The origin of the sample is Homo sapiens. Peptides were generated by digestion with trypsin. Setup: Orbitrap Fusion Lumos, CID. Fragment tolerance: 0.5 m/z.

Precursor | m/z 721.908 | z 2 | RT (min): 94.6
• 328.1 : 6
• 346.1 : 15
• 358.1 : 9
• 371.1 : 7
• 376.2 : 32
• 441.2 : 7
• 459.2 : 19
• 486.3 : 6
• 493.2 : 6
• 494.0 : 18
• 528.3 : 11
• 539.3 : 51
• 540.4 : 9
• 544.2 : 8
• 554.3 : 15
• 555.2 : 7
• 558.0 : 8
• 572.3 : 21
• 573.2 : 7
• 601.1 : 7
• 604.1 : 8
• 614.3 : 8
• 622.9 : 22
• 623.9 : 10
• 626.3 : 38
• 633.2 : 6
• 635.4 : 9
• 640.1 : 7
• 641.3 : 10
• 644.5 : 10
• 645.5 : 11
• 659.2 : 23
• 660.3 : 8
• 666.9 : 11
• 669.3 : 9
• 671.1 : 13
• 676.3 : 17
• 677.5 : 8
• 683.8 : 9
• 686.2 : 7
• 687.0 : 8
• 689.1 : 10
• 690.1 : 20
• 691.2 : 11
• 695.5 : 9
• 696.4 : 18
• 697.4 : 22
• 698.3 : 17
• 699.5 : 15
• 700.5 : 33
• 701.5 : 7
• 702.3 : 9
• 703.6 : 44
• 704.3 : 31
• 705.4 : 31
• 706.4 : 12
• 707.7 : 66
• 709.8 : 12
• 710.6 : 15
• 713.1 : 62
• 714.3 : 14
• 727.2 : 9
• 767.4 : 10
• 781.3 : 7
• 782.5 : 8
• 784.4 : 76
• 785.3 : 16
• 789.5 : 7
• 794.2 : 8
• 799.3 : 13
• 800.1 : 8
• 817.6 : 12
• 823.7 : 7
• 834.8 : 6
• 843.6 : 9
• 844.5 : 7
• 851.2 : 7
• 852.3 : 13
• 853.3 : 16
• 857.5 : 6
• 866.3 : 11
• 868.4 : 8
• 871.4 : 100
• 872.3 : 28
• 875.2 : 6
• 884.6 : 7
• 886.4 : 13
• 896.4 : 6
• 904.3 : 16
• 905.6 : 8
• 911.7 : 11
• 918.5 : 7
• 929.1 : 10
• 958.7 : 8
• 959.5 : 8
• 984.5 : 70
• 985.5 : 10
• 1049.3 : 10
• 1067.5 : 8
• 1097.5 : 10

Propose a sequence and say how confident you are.
TPFLLSGTSYK(+229.16) [secure]

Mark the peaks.
376.2,y1 +K(+229.16)
539.3,y2 +Y
626.3,y3 +S
784.4,y5 +GT
871.4,y6 +S
984.5,y7 +L
1097.5,y8 +L
622.9,y9 2+ +F
346.1,b3 +TPF
459.2,b4 +L
572.3,b5 +L
659.2,b6 +S
904.3,b9 +GTS
1067.5,b10 +Y
358.1,y1-H2O
767.4,y5-NH3
328.1,b3-H2O
441.2,b4-H2O
554.3,b5-H2O
641.3,b6-H2O
799.3,b8-H2O
886.4,b9-H2O
713.1,precursor-H2O 2+
540.4,y2 isotope
573.2,b5 isotope
660.3,b6 isotope
785.3,y5 isotope
872.3,y6 isotope
985.5,y7 isotope